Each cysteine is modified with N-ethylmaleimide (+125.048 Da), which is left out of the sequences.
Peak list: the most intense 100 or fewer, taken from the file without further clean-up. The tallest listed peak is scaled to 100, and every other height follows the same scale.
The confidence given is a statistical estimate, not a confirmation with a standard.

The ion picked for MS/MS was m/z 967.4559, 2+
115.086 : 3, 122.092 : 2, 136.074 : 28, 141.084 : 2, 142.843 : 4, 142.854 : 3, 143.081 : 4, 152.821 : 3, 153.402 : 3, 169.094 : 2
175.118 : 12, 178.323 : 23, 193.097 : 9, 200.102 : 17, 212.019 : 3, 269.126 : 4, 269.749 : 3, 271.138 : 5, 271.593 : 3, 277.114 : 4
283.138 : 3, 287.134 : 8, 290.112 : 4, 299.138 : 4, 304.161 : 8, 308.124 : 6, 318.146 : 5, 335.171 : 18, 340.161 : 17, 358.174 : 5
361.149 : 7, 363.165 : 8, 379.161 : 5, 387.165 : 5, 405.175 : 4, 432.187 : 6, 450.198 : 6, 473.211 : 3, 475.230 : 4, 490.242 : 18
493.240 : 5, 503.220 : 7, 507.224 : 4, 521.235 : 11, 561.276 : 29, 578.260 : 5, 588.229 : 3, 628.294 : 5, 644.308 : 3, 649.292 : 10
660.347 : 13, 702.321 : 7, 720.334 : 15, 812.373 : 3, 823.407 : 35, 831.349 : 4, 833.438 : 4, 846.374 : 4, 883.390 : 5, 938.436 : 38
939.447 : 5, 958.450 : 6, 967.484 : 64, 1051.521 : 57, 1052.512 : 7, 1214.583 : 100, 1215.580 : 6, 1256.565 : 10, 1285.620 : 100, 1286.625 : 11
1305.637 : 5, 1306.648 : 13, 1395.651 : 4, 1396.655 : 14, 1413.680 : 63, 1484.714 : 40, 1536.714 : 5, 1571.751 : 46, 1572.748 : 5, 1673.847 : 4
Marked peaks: 175.118 y1 +R | 304.161 y2 +E | 490.242 y3 +W | 561.276 y4 +A | 660.347 y5 +V | 823.407 y6 +Y | 938.436 y7 +D | 1051.521 y8 +L | 1214.583 y9 +Y | 1285.620 y10 +A | 1413.680 y11 +Q | 1484.714 y12 +A | 1571.751 y13 +S | 143.081 b2 +AA | 200.102 b3 +G | 363.165 b4 +Y | 450.198 b5 +S | 521.235 b6 +A | 649.292 b7 +Q | 720.334 b8 +A | 883.390 b9 +Y | 287.134 y2-NH3 | 473.211 y3-NH3 | 1395.651 y11-H2O | 1396.655 y11-NH3 | 432.187 b5-H2O | 503.220 b6-H2O | 702.321 b8-H2O | 1256.565 b12-H2O | 115.086 a2 | 335.171 a4 | 493.240 a6 | 958.450 precursor-H2O^2+ | 271.138 internal-AQA | 290.112 internal-GYS-H2O | 308.124 internal-GYS | 358.174 internal-SAQA | 379.161 internal-AGYS | 387.165 internal-AWE | 136.074 imm(Y) | 939.447 y7 isotope | 1215.580 y9 isotope | 1286.625 y10 isotope | 1572.748 y13 isotope
Assignment: AAGYSAQAYLDYVAWER (prob. 99%)
Chemical formula: C89H124N22O27; Explained intensity: 77%

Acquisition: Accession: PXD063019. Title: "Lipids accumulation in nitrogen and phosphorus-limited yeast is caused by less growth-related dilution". Species in the dataset: Yarrowia lipolytica and Rhodotorula toruloides. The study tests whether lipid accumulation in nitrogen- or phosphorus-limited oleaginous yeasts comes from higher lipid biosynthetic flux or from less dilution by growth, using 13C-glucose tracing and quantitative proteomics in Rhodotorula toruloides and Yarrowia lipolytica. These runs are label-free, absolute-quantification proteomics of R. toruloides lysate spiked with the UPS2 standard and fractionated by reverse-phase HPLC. Experimental condition: strain: IFO0880; material: cells; method: label-free data-dependent acquisition, Orbitrap Fusion Lumos. Protease for the digest: trypsin. Fragmentation type: HCD.